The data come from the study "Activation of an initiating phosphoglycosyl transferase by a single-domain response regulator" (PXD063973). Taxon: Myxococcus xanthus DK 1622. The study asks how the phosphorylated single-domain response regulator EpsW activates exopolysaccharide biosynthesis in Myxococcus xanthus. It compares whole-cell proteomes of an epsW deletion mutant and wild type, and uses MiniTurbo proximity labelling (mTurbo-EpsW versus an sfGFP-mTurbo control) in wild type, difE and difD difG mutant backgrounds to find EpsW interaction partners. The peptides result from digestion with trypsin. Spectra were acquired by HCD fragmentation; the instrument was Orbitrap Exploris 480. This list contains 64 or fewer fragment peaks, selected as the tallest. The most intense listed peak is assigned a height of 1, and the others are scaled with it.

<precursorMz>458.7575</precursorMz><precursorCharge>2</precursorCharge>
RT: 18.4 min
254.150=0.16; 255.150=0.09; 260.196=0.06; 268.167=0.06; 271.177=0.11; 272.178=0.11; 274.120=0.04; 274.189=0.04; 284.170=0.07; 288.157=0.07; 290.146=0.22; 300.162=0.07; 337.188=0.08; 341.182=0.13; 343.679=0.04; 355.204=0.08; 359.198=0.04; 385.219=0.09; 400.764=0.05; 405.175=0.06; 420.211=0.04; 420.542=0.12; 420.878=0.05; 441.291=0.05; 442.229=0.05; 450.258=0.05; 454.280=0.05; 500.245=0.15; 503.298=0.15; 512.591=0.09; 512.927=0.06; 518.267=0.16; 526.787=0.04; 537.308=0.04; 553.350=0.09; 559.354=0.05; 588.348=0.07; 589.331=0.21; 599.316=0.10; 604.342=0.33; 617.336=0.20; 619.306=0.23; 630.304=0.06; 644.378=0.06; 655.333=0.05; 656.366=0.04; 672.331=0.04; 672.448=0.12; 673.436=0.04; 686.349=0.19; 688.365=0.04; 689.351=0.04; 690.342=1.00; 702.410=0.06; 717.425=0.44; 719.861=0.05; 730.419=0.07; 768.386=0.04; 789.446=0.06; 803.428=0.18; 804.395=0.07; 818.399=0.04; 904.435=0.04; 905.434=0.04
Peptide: LLATIDDR - 99%
Chemical formula: C39H69N11O14
Theoretical neutral mass: 915.5025 Da
Mass error: -2.3 ppm
Share of listed intensity explained: 28%
Backbone bonds with an ion: 5 of 7
Source protein: Uncharacterized protein TP-0789 domain-containing protein (MXAN_2427, Q1D9M6)
Protein positions: 33-40
Organism: Myxococcus xanthus
Measured neutral mass: 915.500 Da
Residues the ladder does not order: T4-I5, D7-R8
Labelled peaks: 690.342 = y6, 619.306 = y5, 290.146 = y2, 803.428 = y7, 500.245 = y4-H2O, 405.175 = y3, 672.331 = y6-H2O
Likely interfering peptide: LPGVTSMSVDTHK [z=3] - 268.167 = b3, 284.170 = y2, 385.219 = y3, 599.316 = y5, 686.349 = y6